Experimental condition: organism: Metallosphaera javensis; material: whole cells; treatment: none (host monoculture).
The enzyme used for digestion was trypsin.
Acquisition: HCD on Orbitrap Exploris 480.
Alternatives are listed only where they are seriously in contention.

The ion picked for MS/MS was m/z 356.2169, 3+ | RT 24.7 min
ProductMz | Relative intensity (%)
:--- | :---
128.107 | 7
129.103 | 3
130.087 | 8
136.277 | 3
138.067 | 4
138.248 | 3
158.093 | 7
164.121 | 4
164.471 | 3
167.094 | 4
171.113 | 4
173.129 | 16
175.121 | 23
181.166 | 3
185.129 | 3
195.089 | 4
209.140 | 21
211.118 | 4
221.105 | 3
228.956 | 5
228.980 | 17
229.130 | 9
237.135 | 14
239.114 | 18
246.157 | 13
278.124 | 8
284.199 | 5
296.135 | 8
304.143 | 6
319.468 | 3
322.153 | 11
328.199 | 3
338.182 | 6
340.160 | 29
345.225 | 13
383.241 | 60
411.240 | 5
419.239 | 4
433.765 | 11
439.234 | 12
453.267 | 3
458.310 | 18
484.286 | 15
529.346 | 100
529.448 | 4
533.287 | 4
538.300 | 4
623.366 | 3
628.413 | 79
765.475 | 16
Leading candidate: VTTHVALVAR - 0.99
PTMs: none | Calculated mass: 1065.6295 Da | Cleavages seen: 9 of 9 | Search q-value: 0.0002 | Observed mass: 1065.629 Da | Order not shown by the fragments: none
What each peak is: 158.093 y1-NH3, 171.113 int. VA, 173.129 a2, 175.121 y1, 185.129 int. AL, 209.140 int. HV-CO, 211.118 int. TH-CO, 221.105 int. TH-H2O, 229.130 y2-NH3, 237.135 int. HV, 239.114 int. TH, 246.157 y2, 284.199 int. VAL, 322.153 int. TTH-H2O, 328.199 y3-NH3, 338.182 int. THV, 340.160 int. TTH, 345.225 y3, 383.241 y7++, 433.765 y8++, 439.234 b4, 458.310 y4, 484.286 y9++, 529.346 y5, 538.300 b5, 628.413 y6, 765.475 y7